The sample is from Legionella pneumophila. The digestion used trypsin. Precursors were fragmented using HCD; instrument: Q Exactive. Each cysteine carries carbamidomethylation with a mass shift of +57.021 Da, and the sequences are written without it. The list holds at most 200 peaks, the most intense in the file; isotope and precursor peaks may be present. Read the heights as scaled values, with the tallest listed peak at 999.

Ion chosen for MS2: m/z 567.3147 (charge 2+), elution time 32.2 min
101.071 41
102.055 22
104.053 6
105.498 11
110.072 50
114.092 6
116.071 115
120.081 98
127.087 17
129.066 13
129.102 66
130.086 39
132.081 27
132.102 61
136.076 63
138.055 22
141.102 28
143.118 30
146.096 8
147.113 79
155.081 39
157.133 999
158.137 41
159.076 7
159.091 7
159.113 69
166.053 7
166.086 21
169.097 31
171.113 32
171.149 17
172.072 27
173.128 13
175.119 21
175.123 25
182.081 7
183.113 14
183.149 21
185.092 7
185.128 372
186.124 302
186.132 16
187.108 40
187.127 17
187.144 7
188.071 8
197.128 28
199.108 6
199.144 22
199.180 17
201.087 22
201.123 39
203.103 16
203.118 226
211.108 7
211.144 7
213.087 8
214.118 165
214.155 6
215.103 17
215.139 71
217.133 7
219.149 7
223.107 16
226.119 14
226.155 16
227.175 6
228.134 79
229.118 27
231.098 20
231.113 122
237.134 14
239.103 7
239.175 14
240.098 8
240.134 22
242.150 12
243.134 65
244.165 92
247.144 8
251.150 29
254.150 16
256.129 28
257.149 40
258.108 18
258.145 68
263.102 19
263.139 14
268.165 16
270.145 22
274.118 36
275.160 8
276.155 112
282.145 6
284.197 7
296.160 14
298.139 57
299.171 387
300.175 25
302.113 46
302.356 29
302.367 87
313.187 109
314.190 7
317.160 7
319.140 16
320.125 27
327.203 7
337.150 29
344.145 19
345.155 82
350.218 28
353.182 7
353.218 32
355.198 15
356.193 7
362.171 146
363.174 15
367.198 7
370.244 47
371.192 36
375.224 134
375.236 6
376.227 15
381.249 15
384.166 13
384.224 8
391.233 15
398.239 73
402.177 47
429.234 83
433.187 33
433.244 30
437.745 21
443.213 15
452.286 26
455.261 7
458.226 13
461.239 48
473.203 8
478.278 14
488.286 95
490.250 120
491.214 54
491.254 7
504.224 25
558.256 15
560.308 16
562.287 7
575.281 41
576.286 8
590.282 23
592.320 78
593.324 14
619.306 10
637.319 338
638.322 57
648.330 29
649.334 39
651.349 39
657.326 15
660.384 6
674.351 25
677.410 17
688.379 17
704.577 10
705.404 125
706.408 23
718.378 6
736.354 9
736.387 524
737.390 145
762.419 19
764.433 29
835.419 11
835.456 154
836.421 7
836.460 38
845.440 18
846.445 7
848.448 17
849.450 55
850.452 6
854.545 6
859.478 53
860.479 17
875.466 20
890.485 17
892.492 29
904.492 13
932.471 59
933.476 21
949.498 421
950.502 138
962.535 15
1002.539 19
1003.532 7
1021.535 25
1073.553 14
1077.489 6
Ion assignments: 157.133 is a2, 736.387 is y6, 949.498 is y8, 299.171 is b3, 185.128 is b2, 637.319 is y5, 186.124 is internal-NV-CO, 214.118 is internal-NV, 835.456 is y7, 362.171 is internal-VFD, 737.390 is y6 isotope, 950.502 is y8 isotope, 375.224 is y3, 490.250 is y4, 276.155 is y2, 313.187 is internal-NVV, 120.081 is imm F, 228.134 is internal-IN, 147.113 is y1, 398.239 is b4, 258.145 is y2-H2O, 129.102 is y1-H2O, 932.471 is y8-NH3, 638.322 is y5 isotope, 491.214 is internal-FDVE, 461.239 is internal-VVFD, 370.244 is a4, 158.137 is a2 isotope, 187.108 is internal-DV-CO, 201.123 is internal-VE-CO, 130.086 is y1-NH3, 836.460 is y7 isotope, 229.118 is internal-VE, 300.175 is b3 isotope, 102.055 is imm E, 199.144 is internal-VV, 933.476 is y8-NH3 isotope, 344.145 is internal-DVE, 263.102 is internal-FD, 215.103 is internal-DV, 187.127 is internal-NV-CO isotope, 171.149 is internal-VV-CO, 186.132 is b2 isotope, 363.174 is internal-VFD isotope, 376.227 is y3 isotope, 619.306 is y5-H2O, 247.144 is internal-VF, 491.254 is y4 isotope, 219.149 is internal-VF-CO, 327.203 is internal-INV, 211.108 is internal-VE-H2O, 314.190 is internal-NVV isotope, 718.378 is y6-H2O, 282.145 is b3-NH3
Potential peptides:
1. AINVVFDVEK [99%]
PTMs: none | Chemical formula: C52H84N12O16 | Calculated monoisotopic mass: 1132.6128 Da | Precursor error: +1.8 ppm | Share of listed intensity explained: 60% | Bond coverage: 8 of 9 | Measured neutral mass: 1132.615 Da | Order taken from the database: A1-I2